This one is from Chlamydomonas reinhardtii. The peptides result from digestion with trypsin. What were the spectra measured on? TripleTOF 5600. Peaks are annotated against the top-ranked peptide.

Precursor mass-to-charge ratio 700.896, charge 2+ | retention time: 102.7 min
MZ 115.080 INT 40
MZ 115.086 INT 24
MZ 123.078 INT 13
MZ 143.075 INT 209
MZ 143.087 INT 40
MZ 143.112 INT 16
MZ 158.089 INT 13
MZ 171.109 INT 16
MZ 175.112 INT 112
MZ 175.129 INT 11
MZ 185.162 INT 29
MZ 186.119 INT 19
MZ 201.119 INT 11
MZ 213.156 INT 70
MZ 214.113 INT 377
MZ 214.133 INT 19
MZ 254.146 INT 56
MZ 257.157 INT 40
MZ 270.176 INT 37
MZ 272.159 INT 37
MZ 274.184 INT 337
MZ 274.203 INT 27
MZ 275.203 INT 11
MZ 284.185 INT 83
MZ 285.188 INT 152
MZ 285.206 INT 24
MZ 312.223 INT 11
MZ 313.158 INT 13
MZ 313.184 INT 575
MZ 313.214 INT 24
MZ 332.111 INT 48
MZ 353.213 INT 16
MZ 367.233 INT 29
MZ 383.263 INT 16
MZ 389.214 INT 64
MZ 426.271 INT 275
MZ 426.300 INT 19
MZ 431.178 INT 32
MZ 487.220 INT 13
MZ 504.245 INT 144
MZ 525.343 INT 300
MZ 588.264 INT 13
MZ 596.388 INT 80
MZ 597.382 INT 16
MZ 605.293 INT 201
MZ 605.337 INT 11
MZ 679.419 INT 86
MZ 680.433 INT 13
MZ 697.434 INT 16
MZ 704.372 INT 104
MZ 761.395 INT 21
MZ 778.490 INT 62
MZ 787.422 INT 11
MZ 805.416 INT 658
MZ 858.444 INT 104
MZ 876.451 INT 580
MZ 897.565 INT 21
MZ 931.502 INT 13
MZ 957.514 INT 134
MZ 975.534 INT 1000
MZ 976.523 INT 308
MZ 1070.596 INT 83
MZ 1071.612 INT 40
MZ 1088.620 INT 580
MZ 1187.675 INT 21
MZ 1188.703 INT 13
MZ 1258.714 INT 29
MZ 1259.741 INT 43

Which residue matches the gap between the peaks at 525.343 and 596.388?
The separation is 71.045, consistent with alanine (A) at residue mass 71.037.

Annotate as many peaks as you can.
975.534,y9
805.416,y7
1088.620,y10
876.451,y8
313.184,b3
274.184,y2
525.343,b5
426.271,b4
605.293,y5
285.188,a3
504.245,y4
957.514,y9-H2O
858.444,y8-H2O
704.372,y6
679.419,b7-H2O
1070.596,y10-H2O
596.388,b6
389.214,y3
778.490,b8-H2O
332.111,internal-TDD
257.157,y2-NH3
431.178,internal-VTDD
1258.714,y12
115.086,a1
1187.675,y11
697.434,b7
487.220,y4-NH3
588.264,y5-NH3

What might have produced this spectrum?
[+43.0058]-VAVIVATVTDDVR (confidence 0.90)

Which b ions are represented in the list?
b3, b4, b5, b6 and b7.

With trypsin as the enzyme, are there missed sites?
The peptide contains none.

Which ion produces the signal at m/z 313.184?
The peak at m/z 313.184 is the ion b3, which here means the first 3 residues (VAV), charge 1+.

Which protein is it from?
Large ribosomal subunit protein uL15/eL18 domain-containing protein (CHLRE_12g512600v5, A8IKZ2), residues 78 to 90.